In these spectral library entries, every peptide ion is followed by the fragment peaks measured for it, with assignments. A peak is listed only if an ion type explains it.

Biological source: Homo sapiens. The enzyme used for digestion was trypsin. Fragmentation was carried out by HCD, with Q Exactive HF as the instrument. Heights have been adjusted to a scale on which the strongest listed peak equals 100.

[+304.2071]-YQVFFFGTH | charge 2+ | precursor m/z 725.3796
101.072 (1) [Q immonium]
110.072 (44) [H immonium]
120.081 (49) [F immonium]
136.076 (2) [Y immonium]
156.077 (100) [y1]
159.076 (1) [internal GT]
205.098 (1) [internal FG]
228.135 (2) [internal QV]
239.114 (11) [y2-H2O]
257.125 (13) [y2]
267.149 (4) [internal FF-CO]
295.144 (3) [internal FF]
296.135 (5) [y3-H2O]
305.214 (4) [cleaved tag]
314.146 (14) [y3]
352.166 (2) [internal FFG]
375.204 (2) [internal QVF]
440.283 (7) [a1]
443.205 (3) [y4-H2O]
461.215 (9) [y4]
468.278 (18) [b1]
568.343 (4) [a2]
590.274 (1) [y5-H2O]
596.337 (37) [b2]
608.283 (4) [y5]
667.412 (9) [a3]
695.406 (41) [b3]
737.343 (1) [y6-H2O]
755.352 (3) [y6]
814.482 (6) [a4]
842.475 (32) [b4]
854.417 (1) [y7]
961.551 (6) [a5]
989.542 (14) [b5]
1108.622 (2) [a6]
1136.615 (3) [b6]
1193.633 (2) [b7]
Estimated confidence: near certain

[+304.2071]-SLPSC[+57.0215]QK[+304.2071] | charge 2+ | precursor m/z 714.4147
305.215 (26) [cleaved tag]
364.252 (8) [a1]
392.247 (77) [b1]
451.320 (34) [y1]
462.250 (4) [y5(2+)]
473.182 (5) [internal PSC[+57.0215]Q]
477.336 (22) [a2]
487.321 (16) [b2-H2O]
505.331 (63) [b2]
561.368 (2) [y2-H2O]
562.353 (4) [y2-NH3]
579.379 (15) [y2]
602.385 (2) [b3]
661.421 (2) [a4]
689.416 (8) [b4]
705.408 (4) [parent-H2O(2+)]
705.902 (5) [parent-NH3(2+)]
739.411 (15) [y3]
821.450 (4) [a5]
826.443 (9) [y4]
849.446 (7) [b5]
905.483 (4) [y5-H2O]
923.496 (100) [y5]
949.512 (2) [a6]
977.507 (10) [b6]
1036.585 (15) [y6]
Estimated confidence: near certain

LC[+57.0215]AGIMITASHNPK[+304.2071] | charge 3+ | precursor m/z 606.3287
104.053 (5) [M immonium]
110.072 (23) [H immonium]
242.150 (15) [internal AGI]
246.127 (11) [a2]
274.122 (24) [b2]
274.690 (2) [y2(2+)]
289.097 (21) [internal C[+57.0215]AG]
302.154 (8) [internal GIM]
305.215 (9) [cleaved tag]
328.170 (3) [internal MIT-H2O]
339.142 (5) [internal SHN]
345.159 (4) [b3]
346.180 (2) [internal MIT]
373.191 (6) [internal AGIM]
374.186 (7) [a4]
397.183 (2) [internal TASH]
400.244 (5) [y4(2+)]
402.181 (10) [b4]
410.178 (4) [internal ASHN]
415.237 (2) [internal GIMI]
451.320 (32) [y1]
529.800 (7) [y7(2+)]
530.361 (2) [y2-H2O]
548.374 (100) [y2]
586.341 (4) [y8(2+)]
644.407 (2) [y3-H2O]
645.392 (3) [y3-NH3]
651.862 (6) [y9(2+)]
662.416 (19) [y3]
772.434 (3) [y12(2+)]
772.937 (3) [y12(2+) M+1]
799.477 (9) [y4]
886.509 (7) [y5]
957.545 (5) [y6]
1058.588 (7) [y7]
Estimated confidence: near certain

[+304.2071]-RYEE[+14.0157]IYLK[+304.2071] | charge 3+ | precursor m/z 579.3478
102.056 (5) [E immonium]
136.076 (68) [Y immonium]
231.162 (10) [b1(2+)]
305.215 (31) [cleaved tag]
377.215 (35) [b3(2+)]
448.744 (34) [b4(2+)]
451.320 (100) [y1]
461.315 (10) [b1]
505.286 (33) [b5(2+)]
564.405 (59) [y2]
586.819 (38) [b6(2+)]
607.354 (11) [b2-NH3]
643.360 (11) [b7(2+)]
727.468 (40) [y3]
736.397 (39) [b3-NH3]
753.424 (21) [b3]
840.553 (7) [y4]
868.488 (8) [a4]
879.455 (42) [b4-NH3]
896.481 (22) [b4]
981.572 (32) [a5]
983.605 (5) [y5]
992.536 (20) [b5-NH3]
1009.564 (25) [b5]
1144.637 (29) [a6]
1155.609 (6) [b6-NH3]
1156.608 (7) [b6-NH3 M+1]
1172.628 (28) [b6]
1257.718 (30) [y7-H2O]
1285.709 (12) [b7]
1286.714 (14) [b7 M+1]
Estimated confidence: very likely

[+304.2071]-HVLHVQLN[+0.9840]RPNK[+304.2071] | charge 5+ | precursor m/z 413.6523
101.072 (8) [Q immonium]
110.072 (100) [H immonium]
209.140 (8) [internal HV-CO]
221.641 (13) [b1(2+)]
223.156 (5) [internal LH-CO]
228.135 (4) [internal VQ]
237.135 (6) [internal HV]
251.151 (9) [internal LH]
264.500 (3) [b4(3+)]
271.175 (7) [b2(2+)]
272.135 (1) [internal N[+0.9840]R]
305.215 (20) [cleaved tag]
327.717 (1) [b3(2+)]
331.711 (4) [y3(2+)]
350.219 (8) [internal VLH]
385.219 (2) [internal LN[+0.9840]R]
396.246 (17) [b4(2+)]
401.248 (2) [y4-NH3(2+)]
409.762 (25) [y4(2+)]
442.274 (33) [b1]
445.782 (4) [b5(2+)]
451.321 (8) [y1]
458.765 (2) [y5-NH3(2+)]
467.276 (18) [y5(2+)]
470.943 (4) [y9(3+)]
478.281 (1) [internal LHVQ]
509.810 (2) [b6(2+)]
510.311 (2) [b6(2+) M+1]
513.347 (3) [a2]
523.818 (16) [y6(2+)]
541.343 (23) [b2]
565.360 (1) [y2]
579.335 (10) [y7-NH3(2+)]
587.848 (12) [y7(2+)]
626.433 (3) [a3]
637.382 (9) [y8(2+)]
654.427 (36) [b3]
662.416 (8) [y3]
705.910 (2) [y9(2+)]
Estimated confidence: near certain